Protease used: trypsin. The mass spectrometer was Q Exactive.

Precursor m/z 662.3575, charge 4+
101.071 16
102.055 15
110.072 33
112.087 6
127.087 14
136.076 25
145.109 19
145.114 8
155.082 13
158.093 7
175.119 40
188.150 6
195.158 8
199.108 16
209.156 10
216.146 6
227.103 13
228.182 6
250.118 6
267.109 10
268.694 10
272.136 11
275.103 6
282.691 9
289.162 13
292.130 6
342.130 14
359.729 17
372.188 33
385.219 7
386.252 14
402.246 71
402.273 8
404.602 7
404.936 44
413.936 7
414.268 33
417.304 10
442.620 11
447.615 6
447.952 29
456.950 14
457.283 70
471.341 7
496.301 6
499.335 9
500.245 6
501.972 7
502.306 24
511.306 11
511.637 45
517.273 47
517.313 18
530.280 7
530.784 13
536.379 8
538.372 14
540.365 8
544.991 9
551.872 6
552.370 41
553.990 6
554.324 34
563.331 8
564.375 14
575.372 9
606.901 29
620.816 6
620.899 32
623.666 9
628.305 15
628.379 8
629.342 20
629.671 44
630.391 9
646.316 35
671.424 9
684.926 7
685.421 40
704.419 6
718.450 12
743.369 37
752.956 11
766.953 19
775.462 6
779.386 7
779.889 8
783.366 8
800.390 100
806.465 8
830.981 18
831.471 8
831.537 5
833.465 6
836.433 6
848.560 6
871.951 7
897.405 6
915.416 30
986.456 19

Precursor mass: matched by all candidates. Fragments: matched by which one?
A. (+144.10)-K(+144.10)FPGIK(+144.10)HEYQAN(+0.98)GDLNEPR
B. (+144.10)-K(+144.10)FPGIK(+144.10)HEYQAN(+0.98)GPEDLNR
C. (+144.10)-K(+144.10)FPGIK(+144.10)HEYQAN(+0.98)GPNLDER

B. Matched b and y ions by option: 22 for A, 26 for B and 23 for C.

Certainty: very high
What each peak is: Imm-Q at 101.071; Imm-E at 102.055; Imm-H at 110.072; Imm-R-NH3 at 112.087; int(PG-CO) at 127.087; Imm-Y at 136.076; tag ion at 145.109; int(PG) at 155.082; y1-NH3+ at 158.093; y1+ at 175.119; int(PE-CO) at 199.108; b1++ at 209.156; int(PE) at 227.103; int(HE) at 267.109; y2-NH3+ at 272.136; b2++ at 282.691; y2+ at 289.162; int(YQ) at 292.130; int(PED) at 342.130; b4++ at 359.729; y6++ at 372.188; y3-NH3+ at 385.219; y3+ at 402.246; b7+++ at 414.268; b1+ at 417.304; b8+++ at 457.283; y4-NH3+ at 500.245; b9+++ at 511.637; y4+ at 517.273; a2+ at 536.379; int(PGIK(+144.10)) at 540.365; b6++ at 552.370; b10+++ at 554.324; b2+ at 564.375; b7++ at 620.899; y5-H2O+ at 628.305; y5+ at 646.316; b8++ at 685.421; b4+ at 718.450; y6+ at 743.369; b9++ at 766.953; y7-NH3+ at 783.366; y7+ at 800.390; int(PGIK(+144.10)HE) at 806.465; b10++ at 830.981; b5+ at 831.537; y8-H2O+ at 897.405; y8+ at 915.416; y9+ at 986.456